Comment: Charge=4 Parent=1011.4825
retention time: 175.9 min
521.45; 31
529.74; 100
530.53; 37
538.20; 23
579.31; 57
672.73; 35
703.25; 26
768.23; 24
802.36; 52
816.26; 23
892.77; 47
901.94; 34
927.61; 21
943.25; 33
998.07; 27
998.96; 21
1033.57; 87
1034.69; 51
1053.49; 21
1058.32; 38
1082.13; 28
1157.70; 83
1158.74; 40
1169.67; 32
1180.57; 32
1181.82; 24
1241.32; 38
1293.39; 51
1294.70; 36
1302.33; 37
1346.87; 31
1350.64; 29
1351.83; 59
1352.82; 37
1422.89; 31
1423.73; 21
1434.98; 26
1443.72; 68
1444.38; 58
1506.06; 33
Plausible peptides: {"(tmt)-AEASDVANAVWDGTDAVM(ox)LSAETAAGNFPVEAVTMMR": 0.90}
PTMs: a TMT 6/10/11-plex tag on the N-terminus and oxidation on M18 | Calculated monoisotopic mass: 4041.8961 Da | Intensity explained: 56% | Cleavages seen: 12 of 36 | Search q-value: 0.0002 | Stretches of unproven order: A1-D5, A7-V10, G13-M18, L19-A24, P29-V33, T34-R37
Assignments:
- 538.20: y4
- 703.25: b5
- 802.36: b6
- 998.07: y19++
- 1033.57: y9
- 1034.69: y9 13C
- 1157.70: b10
- 1158.74: b10 13C
- 1180.57: y10
- 1293.39: y25++
- 1294.70: y11
- 1302.33: b24-H2O++
- 1346.87: b25++
- 1350.64: y26++
- 1351.83: y12
- 1352.82: y12 13C
- 1422.89: y13
- 1423.73: y13 13C
- 1434.98: y27-H2O++
- 1443.72: y27++
- 1506.06: b28++

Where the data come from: The specimen is from Paratrimastix pyriformis. Experimental condition: material: cells; tmt channels: differential centrifugation subcellular fractions (LOPIT). Enzymatic digestion was performed using trypsin. Fragment spectra were generated by CID and measured on Orbitrap Fusion. Fragment masses are of low resolution, good to about 0.5 m/z.